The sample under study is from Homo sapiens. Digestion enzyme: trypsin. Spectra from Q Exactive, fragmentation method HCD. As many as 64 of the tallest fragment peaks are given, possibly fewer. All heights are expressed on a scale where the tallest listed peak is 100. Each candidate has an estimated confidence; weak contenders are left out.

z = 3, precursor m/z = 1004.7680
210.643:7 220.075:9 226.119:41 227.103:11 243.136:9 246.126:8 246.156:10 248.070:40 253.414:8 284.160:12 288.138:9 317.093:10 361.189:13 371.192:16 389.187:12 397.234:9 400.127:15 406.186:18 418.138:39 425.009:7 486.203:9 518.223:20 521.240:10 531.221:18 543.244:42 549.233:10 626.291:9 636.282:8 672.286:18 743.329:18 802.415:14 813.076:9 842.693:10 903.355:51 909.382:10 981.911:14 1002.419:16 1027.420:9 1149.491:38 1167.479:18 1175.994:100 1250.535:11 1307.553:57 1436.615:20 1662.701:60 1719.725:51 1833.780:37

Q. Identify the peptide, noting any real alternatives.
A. C[Carbamidomethyl]SSTLLPGAYENGPEEGTFVC[Carbamidomethyl]AEHC[Carbamidomethyl]AR (confident, 99%)

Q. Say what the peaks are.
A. 220.075 a(2); 226.119 internal PGA; 227.103 internal PE; 246.156 y(2); 248.070 b(2); 317.093 b(3)-H2O; 406.186 y(3); 418.138 b(4)-H2O; 518.223 internal PGAYE; 521.240 a(5); 531.221 b(5)-H2O; 543.244 y(4); 549.233 b(5); 672.286 y(5); 743.329 y(6); 903.355 y(7); 981.911 y(17)++; 1002.419 y(8); 1149.491 y(9); 1167.479 y(21)-NH3++; 1175.994 y(21)++; 1250.535 y(10); 1307.553 y(11); 1436.615 y(12); 1662.701 y(14); 1719.725 y(15); 1833.780 y(16)